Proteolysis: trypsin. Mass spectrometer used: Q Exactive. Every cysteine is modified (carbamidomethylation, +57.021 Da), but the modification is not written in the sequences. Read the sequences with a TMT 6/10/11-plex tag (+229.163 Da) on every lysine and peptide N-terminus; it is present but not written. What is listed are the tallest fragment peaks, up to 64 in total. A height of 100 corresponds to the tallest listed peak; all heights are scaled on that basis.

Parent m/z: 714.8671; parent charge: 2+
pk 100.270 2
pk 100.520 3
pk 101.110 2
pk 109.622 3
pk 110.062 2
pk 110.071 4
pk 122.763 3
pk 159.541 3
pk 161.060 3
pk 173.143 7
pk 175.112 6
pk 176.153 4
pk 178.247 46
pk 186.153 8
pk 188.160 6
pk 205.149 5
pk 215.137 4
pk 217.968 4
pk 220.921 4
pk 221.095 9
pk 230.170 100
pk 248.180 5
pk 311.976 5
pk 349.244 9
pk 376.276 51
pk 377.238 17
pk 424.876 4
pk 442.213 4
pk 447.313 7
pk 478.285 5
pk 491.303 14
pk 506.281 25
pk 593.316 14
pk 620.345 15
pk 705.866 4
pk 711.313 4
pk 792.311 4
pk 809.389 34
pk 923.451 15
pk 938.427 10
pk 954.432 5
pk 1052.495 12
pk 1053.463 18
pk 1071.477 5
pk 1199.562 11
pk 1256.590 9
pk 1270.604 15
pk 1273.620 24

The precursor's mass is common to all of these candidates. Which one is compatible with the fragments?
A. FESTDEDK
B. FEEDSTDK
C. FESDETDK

A, that is, FESTDEDK.

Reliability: firm
Marked peaks:
230.17  intact tag
376.28  y1
809.39  b5
506.28  b2
1053.46  b7
377.24  b1
923.45  y6
620.35  y3
491.30  y2
593.32  b3
1052.50  y7
938.43  b6
349.24  a1
478.29  a2
705.87  prec-H2O 2+